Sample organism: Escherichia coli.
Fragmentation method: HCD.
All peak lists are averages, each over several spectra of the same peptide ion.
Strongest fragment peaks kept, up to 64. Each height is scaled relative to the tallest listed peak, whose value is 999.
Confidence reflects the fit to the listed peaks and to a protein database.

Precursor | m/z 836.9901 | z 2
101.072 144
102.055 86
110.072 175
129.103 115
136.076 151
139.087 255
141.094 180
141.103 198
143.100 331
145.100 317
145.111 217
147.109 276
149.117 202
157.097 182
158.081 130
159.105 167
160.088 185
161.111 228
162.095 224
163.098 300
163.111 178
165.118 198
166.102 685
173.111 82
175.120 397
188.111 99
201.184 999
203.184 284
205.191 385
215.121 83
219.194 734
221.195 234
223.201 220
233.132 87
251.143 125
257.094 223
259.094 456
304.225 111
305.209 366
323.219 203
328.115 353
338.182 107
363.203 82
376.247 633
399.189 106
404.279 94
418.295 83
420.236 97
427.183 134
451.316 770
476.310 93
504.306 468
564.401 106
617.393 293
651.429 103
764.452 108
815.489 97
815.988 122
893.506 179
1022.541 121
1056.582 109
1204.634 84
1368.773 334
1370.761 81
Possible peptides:
1. (itraq8)-AQLFEESLK(itraq8) (confidence 0.99)
PTMs: an iTRAQ 8-plex tag on the N-terminus and an iTRAQ 8-plex tag on K9
Molecular formula: C62[13C]14H125N17[15N]2O22
Calculated mass: 1671.9657 Da
Share of listed intensity explained: 24%
Bonds covered: 8 of 8
Source protein: Small ribosomal subunit protein bS1 (rpsA, P0AG67)
Residues: 6-14
Organism: Escherichia coli
Stretches of unproven order: none
Marked peaks: 101.072 = immonium Q; 102.055 = immonium E; 305.209 = whole tag; 376.247 = b1; 451.316 = y1; 476.310 = a2; 504.306 = b2; 564.401 = y2; 617.393 = b3; 651.429 = y3; 764.452 = b4; 893.506 = b5; 1022.541 = b6; 1056.582 = y6; 1204.634 = b8-H2O